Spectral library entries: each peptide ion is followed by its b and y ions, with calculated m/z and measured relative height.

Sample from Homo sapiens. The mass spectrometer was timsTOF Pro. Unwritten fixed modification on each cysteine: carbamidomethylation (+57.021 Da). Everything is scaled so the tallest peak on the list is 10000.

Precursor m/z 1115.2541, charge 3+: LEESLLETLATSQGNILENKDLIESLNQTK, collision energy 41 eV
[
372.18:6406 (b3)
376.22:6250 (y3)
572.29:6250 (b5)
685.38:5000 (b6)
766.40:6250 (y13^2)
814.42:6875 (b7)
819.42:10000 (y7)
915.47:2500 (b8)
1028.55:3672 (b9)
1029.05:4297 (y18^2)
1099.59:1641 (b10)
1123.09:5234 (y20^2)
1158.61:3281 (y21^2)
1265.67:4922 (y23^2)
]

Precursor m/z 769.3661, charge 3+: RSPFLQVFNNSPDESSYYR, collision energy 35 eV
[
414.74:7231 (b7^2)
488.26:6958 (b4)
488.27:4526 (b8^2)
501.25:4324 (y3)
508.72:5068 (y8^2)
545.30:7568 (b9^2)
552.24:6079 (y9^2)
588.28:1351 (y4)
601.35:6353 (b5)
602.32:2230 (b10^2)
645.83:3311 (b11^2)
666.28:6484 (y11^2)
675.31:1689 (y5)
729.40:6890 (b6)
739.81:6079 (y12^2)
804.35:4663 (y6)
816.39:9258 (b14^2)
828.47:7837 (b7)
853.38:7095 (y14^2)
859.91:10000 (b15^2)
919.38:6147 (y7)
975.54:4121 (b8)
1016.43:3513 (y8)
1089.58:3513 (b9)
1103.46:5542 (y9)
1217.51:2162 (y10)
1290.66:4055 (b11)
1478.62:1216 (y12)
]

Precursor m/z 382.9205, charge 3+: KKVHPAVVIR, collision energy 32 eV
[
288.20:1945 (y2)
327.72:2167 (y6^2)
387.27:4111 (y3)
486.34:3501 (y4)
557.38:5610 (y5)
654.43:10000 (y6)
890.56:2111 (y8)
]

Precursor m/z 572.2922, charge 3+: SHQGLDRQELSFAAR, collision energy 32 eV
[
353.16:6021 (b3)
410.18:2837 (b4)
523.26:3979 (b5)
526.25:6069 (b9^2)
539.29:8359 (y9^2)
551.29:3931 (y5)
664.38:4429 (y6)
681.86:5322 (y12^2)
745.89:10000 (y13^2)
793.42:2488 (y7)
814.42:4626 (y14^2)
921.48:1741 (y8)
922.45:5073 (b8)
]

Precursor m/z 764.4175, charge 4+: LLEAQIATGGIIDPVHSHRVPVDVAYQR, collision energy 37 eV
[
356.22:5913 (b3)
555.31:6870 (b5)
636.35:5654 (y5)
668.40:4348 (b6)
782.41:10000 (y13^2)
840.48:5303 (b8)
880.47:9131 (y15^2)
937.98:6172 (y16^2)
947.49:4521 (y8)
994.53:9653 (y17^2)
1079.58:4695 (y19^2)
1108.09:9219 (y20^2)
1158.61:6694 (y21^2)
1194.13:6782 (y22^2)
1250.67:5825 (y23^2)
1491.84:782 (b15)
]

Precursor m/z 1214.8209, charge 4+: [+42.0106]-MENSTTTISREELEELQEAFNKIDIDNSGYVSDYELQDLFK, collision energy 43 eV
[
522.29:6587 (y4)
760.37:10000 (y12^2)
763.43:2277 (y6)
946.93:7075 (y16^2)
1170.57:2603 (y9)
1257.60:2764 (y10)
1356.67:3416 (y11)
1368.66:4553 (b23^2)
]

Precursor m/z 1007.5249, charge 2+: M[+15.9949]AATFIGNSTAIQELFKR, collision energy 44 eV
[
391.16:10000 (b4)
450.28:5112 (y3)
538.23:6333 (b5)
563.37:7891 (y4)
651.32:7554 (b6)
708.34:2888 (b7)
820.47:6113 (y6)
822.38:5444 (b8)
933.55:2556 (y7)
1004.59:7334 (y8)
1081.50:5000 (b11)
1105.64:4556 (y9)
1192.67:6665 (y10)
1306.71:4556 (y11)
1363.73:5112 (y12)
1451.68:4778 (b14)
1476.82:7891 (y13)
]

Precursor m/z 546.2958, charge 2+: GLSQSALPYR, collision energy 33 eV
[
258.14:1132 (b3)
338.18:2059 (y2)
435.24:4138 (y3)
473.24:1261 (b5)
548.32:3989 (y4)
619.36:4990 (y5)
657.36:1206 (b7)
706.39:10000 (y6)
834.45:1521 (y7)
917.47:1076 (b9)
921.48:4082 (y8)
]

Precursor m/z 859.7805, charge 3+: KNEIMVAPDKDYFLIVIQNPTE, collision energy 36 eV
[
346.16:7441 (y3)
442.24:1730 (b8^2)
460.20:4285 (y4)
588.26:4812 (y5)
616.31:4211 (b5)
701.35:4136 (y6)
715.38:5864 (b6)
776.38:3984 (b13^2)
786.42:3459 (b7)
800.41:1578 (y7)
832.92:10000 (b14^2)
889.46:7896 (b15^2)
913.50:4512 (y8)
931.98:2556 (y16^2)
939.00:5713 (b16^2)
995.54:4436 (b17^2)
1059.57:5640 (b18^2)
1103.58:5938 (y19^2)
1116.59:5264 (b19^2)
1215.64:3684 (b21^2)
]